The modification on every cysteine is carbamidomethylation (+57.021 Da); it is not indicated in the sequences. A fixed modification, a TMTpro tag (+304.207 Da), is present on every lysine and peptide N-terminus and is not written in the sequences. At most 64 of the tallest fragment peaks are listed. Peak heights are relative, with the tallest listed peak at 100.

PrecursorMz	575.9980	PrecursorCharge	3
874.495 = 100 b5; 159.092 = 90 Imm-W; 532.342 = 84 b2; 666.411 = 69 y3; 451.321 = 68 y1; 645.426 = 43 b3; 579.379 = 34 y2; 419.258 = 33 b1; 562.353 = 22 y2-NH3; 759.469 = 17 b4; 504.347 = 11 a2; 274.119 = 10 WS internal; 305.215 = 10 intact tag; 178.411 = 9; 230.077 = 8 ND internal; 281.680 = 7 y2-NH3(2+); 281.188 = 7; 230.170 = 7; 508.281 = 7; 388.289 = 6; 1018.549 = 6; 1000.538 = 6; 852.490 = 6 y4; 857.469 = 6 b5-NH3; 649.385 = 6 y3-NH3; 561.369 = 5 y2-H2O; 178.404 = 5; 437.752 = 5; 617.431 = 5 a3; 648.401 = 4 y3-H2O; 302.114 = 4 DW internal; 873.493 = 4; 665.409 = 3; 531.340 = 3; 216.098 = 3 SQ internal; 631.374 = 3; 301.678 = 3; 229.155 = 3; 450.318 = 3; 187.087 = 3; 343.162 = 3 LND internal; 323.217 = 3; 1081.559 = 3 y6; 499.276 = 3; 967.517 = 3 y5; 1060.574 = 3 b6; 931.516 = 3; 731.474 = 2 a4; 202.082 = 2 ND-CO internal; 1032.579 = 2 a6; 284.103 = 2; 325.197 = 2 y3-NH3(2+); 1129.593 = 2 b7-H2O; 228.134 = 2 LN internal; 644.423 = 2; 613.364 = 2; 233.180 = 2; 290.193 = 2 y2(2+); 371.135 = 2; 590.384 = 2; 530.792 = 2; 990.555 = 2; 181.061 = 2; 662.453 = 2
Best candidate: NLLNDWSQK - 99%
Chemical formula: C65[13C]14H126N16[15N]4O22 | Monoisotopic mass: 1724.9707 Da | Explained intensity: 86% | Source protein: 26S proteasome non-ATPase regulatory subunit 12 (PSMD12, O00232) | Residues: 423-431 | Neutral mass: 1724.972 Da | Specificity: one end was not made by the enzyme | Order not shown by the fragments: none

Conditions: Sample organism: Homo sapiens. Conditions of this sample: strain: HCT116; material: cell lysate; extract: soluble fraction after 48-58 °C heat gradient; multiplexed treatments: water control, O-acetyl-ADP-ribose, ADP-ribose, nicotinamide, NAD, AMP (1 mM each). Proteolysis: trypsin. Note that the data were acquired on Orbitrap Fusion Lumos with HCD fragmentation.